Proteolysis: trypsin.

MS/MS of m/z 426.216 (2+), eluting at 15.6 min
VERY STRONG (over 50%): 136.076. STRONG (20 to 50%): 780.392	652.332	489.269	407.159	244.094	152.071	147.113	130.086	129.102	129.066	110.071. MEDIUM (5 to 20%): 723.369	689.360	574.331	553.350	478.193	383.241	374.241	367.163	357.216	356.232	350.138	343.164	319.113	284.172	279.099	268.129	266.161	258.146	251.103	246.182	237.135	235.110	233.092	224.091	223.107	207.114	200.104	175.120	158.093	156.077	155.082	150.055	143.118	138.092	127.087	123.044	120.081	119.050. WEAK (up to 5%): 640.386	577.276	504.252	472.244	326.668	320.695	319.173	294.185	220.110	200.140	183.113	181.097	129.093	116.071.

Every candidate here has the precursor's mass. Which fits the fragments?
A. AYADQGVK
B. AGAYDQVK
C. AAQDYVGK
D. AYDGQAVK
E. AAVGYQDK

B, namely AGAYDQVK.

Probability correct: 0.99
Assignments: y1 +K (147.113), y2 +V (246.182), y3 +Q (374.241), y4 +D (489.269), y5 +Y (652.332), y5^2 (326.668), y6 +A (723.369), y7 +G (780.392), b2 +AG (129.066), b3 +A (200.104), b5 +YD (478.193), y1-H2O (129.102), y1-NH3 (130.086), y3-H2O (356.232), y3-NH3 (357.216), y4-NH3 (472.244), internal AY-CO (207.114), internal AY (235.110), internal DQ (244.094), internal YD-CO (251.103), internal YD (279.099), internal DQV (343.164), internal AYD (350.138), internal YDQ (407.159), immonium Y (136.076)